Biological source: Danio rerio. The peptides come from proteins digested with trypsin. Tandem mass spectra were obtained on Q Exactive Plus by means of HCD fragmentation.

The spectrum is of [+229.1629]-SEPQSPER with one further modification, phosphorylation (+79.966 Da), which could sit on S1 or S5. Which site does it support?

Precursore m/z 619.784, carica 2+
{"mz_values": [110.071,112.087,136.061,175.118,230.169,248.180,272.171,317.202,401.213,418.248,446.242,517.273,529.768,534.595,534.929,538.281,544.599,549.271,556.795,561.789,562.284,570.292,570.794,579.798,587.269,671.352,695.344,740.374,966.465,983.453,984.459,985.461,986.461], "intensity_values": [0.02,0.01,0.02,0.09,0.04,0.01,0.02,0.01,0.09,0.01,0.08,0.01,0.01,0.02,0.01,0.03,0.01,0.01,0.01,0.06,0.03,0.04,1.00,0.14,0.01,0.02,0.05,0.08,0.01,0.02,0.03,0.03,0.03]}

The site is S5: [+229.1629]-SEPQS[+79.9663]PER. Ion(s) b(1) at 317.202, b(2) at 446.242 and b(4) at 671.352: match for S5, no match for S1.

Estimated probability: 99%
Interpreted peaks: precursor-H3PO4²⁺ 570.794, y(3) 401.213, y(1) 175.118, b(2) 446.242, b(5)-H3PO4 740.374, y(6)-H3PO4 695.344, tag ion 230.169, b(4) 671.352, imm. R-NH3 112.087, b(1) 317.202, a(2) 418.248, b(7)-H3PO4 966.465